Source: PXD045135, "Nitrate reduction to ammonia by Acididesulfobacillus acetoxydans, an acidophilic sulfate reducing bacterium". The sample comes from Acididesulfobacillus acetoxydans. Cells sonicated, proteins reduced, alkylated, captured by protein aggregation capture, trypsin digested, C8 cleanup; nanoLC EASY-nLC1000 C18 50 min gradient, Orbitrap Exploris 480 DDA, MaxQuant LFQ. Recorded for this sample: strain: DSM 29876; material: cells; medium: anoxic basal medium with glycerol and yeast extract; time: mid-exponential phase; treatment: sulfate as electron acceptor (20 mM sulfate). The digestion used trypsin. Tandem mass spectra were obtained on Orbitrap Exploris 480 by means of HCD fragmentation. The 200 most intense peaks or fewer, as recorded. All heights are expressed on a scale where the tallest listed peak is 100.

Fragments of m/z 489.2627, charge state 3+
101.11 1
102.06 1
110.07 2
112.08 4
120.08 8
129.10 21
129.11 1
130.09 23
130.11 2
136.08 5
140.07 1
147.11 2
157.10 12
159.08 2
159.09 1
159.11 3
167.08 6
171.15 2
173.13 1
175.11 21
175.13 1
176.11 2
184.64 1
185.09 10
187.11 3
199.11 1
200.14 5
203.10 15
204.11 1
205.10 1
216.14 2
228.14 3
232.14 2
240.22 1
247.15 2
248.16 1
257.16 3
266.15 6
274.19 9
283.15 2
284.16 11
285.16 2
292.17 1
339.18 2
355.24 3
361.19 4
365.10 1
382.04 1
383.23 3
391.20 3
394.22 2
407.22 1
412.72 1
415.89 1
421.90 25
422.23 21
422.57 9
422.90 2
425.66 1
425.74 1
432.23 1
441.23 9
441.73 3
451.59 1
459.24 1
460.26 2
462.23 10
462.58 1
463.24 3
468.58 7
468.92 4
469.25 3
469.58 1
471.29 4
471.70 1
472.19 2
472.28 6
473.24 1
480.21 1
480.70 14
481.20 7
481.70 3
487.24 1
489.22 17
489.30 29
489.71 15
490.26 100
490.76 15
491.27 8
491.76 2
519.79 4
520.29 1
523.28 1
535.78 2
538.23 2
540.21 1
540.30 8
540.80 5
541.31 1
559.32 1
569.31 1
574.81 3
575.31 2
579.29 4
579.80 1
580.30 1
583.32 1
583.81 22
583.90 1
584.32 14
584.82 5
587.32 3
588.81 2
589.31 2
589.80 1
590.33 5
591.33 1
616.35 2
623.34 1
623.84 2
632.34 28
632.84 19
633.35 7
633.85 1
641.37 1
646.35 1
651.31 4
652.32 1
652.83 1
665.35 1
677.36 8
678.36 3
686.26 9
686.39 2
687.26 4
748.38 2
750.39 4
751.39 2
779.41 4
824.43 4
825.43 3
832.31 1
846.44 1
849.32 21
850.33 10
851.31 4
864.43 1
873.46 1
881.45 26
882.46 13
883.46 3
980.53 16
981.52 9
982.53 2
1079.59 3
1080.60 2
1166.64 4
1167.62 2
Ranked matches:
1. TTPSVVGFSKTGER, 99%
Mods: none
Formula: C63H104N18O22
Error: +6.1 ppm
Intensity explained: 44%
Bonds covered: 10 of 13
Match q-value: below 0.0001
Observed mass: 1464.766 Da
Order taken from the database: G12-R14
Ion assignments:
  101.11 imm. K
  102.06 imm. E
  120.08 imm. F
  129.11 imm. R
  175.11 a(2)
  185.09 b(2)-H2O
  203.10 b(2)
  204.11 b(2) M+1
  266.15 int. PSV-H2O
  284.16 int. PSV
  285.16 int. PSV M+1
  339.18 y(6)^2
  361.19 y(3)
  383.23 int. PSVV
  391.20 int. VGFS
  412.72 y(7)^2
  421.90 y(12)^3
  422.23 y(12)^3 M+1
  422.57 y(12)^3 M+2
  422.90 y(12)^3 M+3
  432.23 y(8)-H2O^2
  441.23 y(8)^2
  441.73 y(8)^2 M+1
  462.23 y(4)
  463.24 y(4) M+1
  540.30 y(10)^2
  540.80 y(10)^2 M+1
  541.31 y(10)^2 M+2
  574.81 y(11)-H2O^2
  575.31 y(11)-H2O^2 M+1
  583.81 y(11)^2
  584.32 y(11)^2 M+1
  584.82 y(11)^2 M+2
  587.32 int. PSVVGF
  590.33 y(5)
  591.33 y(5) M+1
  623.34 y(12)-H2O^2
  623.84 y(12)-H2O^2 M+1
  632.34 y(12)^2
  632.84 y(12)^2 M+1
  633.35 y(12)^2 M+2
  633.85 y(12)^2 M+3
  677.36 y(6)
  678.36 y(6) M+1
  824.43 y(7)
  825.43 y(7) M+1
  864.43 y(8)-NH3
  881.45 y(8)
  882.46 y(8) M+1
  883.46 y(8) M+2
  980.53 y(9)
  981.52 y(9) M+1
  982.53 y(9) M+2
  1079.59 y(10)
  1080.60 y(10) M+1